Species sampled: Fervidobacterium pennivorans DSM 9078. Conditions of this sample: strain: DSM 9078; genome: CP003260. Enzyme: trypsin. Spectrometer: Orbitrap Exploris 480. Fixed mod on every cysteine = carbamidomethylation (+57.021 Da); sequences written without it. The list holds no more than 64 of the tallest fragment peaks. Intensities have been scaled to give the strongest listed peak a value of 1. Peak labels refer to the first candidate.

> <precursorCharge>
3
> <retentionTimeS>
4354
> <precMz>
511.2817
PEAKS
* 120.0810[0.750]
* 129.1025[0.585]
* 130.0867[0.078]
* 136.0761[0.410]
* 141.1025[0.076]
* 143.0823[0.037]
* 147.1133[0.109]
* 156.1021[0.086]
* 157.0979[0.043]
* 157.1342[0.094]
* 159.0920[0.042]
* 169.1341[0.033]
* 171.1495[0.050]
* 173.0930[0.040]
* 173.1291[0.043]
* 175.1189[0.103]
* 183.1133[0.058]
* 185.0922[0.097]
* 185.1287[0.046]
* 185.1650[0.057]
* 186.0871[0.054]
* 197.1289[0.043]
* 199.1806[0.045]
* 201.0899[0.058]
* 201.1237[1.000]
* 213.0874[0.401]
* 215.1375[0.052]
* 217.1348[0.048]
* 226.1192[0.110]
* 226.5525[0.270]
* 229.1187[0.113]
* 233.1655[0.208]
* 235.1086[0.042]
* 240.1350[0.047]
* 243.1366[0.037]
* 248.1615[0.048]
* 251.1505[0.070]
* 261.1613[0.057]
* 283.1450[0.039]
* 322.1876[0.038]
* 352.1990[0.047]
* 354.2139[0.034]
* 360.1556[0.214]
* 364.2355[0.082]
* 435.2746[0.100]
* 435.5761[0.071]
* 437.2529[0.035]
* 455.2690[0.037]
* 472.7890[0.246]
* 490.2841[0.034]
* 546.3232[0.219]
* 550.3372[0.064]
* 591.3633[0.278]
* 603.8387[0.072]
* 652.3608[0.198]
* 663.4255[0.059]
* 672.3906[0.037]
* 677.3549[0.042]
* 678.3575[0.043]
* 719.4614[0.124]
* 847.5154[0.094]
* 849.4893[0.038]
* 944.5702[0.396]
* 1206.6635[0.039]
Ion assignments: 175.1189 is y1 +R, 322.1876 is y2 +F, 435.2746 is y3 +I, 591.3633 is y5 +GV, 719.4614 is y6 +K, 847.5154 is y7 +Q, 944.5702 is y8 +P, 472.7890 is y8++, 546.3232 is y9++ +F, 1206.6635 is y10 +D, 603.8387 is y10++, 652.3608 is y11++ +P, 229.1187 is b2 +DI, 201.1237 is a2, 129.1025 is internal-GV-CO, 157.0979 is internal-GV, 185.0922 is internal-PD-CO, 213.0874 is internal-PD, 226.1192 is internal-PQ, 233.1655 is internal-IF-CO, 261.1613 is internal-IF, 354.2139 is internal-PQK, 360.1556 is internal-PDF, 120.0810 is Imm-F
Sequences that fit:
* DIPDFPQKGVIFR [0.99]
Theoretical neutral mass: 1530.8195 Da
Cleavages seen: 10 of 12
Taxon: Fervidobacterium pennivorans
Order taken from the database: D1-I2, G9-V10